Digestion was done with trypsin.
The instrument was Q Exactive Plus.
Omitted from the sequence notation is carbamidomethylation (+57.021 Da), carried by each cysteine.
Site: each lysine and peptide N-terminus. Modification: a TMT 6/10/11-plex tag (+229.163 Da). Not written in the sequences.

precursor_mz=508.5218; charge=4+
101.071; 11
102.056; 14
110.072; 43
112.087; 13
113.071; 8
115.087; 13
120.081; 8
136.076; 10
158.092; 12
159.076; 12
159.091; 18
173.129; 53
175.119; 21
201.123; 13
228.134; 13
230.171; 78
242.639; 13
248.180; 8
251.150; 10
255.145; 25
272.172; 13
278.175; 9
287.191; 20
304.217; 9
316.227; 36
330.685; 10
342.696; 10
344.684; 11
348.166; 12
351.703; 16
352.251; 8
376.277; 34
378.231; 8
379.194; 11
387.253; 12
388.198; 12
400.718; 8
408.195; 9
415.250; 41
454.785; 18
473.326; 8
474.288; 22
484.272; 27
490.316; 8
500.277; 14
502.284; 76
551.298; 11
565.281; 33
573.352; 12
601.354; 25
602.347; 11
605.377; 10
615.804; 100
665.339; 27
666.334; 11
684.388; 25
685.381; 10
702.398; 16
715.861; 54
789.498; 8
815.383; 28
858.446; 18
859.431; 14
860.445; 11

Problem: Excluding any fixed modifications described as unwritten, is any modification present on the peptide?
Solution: No reportable modification.

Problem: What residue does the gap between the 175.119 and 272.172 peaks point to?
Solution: The spacing comes out at 97.053. That corresponds to proline (P), residue mass 97.053.

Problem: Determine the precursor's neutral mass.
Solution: 2030.058 Da, i.e. (m/z − 1.00728) × 4.

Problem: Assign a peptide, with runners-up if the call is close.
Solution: GQSVTVTGTRPCTANPR - secure, 99%

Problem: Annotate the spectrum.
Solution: {"immonium Q": 101.071, "immonium R-NH3": 112.087, "y1-NH3+": 158.092, "TG internal": 159.076, "VT-CO internal": 173.129, "y1+": 175.119, "VT internal": 201.123, "intact tag": 230.171, "y2-NH3+": 255.145, "y2+": 272.172, "b1+": 287.191, "a2+": 387.253, "y7++": 408.195, "b2+": 415.250, "a3+": 474.288, "b3-H2O+": 484.272, "b3+": 502.284, "y10++": 565.281, "a4+": 573.352, "b4+": 601.354, "y11++": 615.804, "y12++": 665.339, "b5-H2O+": 684.388, "b5+": 702.398, "y13++": 715.861, "y7+": 815.383}

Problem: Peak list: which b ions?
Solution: b1, b2, b3, b4 and b5.